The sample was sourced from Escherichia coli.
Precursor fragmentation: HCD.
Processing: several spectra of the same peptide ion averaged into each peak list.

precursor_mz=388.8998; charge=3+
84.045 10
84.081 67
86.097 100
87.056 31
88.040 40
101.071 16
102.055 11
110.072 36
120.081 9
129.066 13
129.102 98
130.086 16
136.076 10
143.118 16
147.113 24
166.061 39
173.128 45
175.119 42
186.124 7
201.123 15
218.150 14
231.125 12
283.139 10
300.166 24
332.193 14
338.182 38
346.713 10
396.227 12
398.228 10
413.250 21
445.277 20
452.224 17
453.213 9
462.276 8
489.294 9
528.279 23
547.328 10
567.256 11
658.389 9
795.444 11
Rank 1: AGIKHNVLNAK (confidence 0.99)
Matched intensity: 56%
From protein: Protein translocase subunit SecA (secA, P10408)
Location: 472-482
Assignments: immonium L/I (86.097), y1-H2O (129.102), immonium K-NH3 (84.081), immonium H (110.072), immonium N (87.056), y1 (147.113), y4 (445.277), a2 (101.071), y1-NH3 (130.086), y2-NH3 (201.123), y3 (332.193), y2 (218.150), b2 (129.066), y7 (795.444), y10++ (547.328), y7++ (398.228), b5-H2O (489.294), y6 (658.389), y8++ (462.276)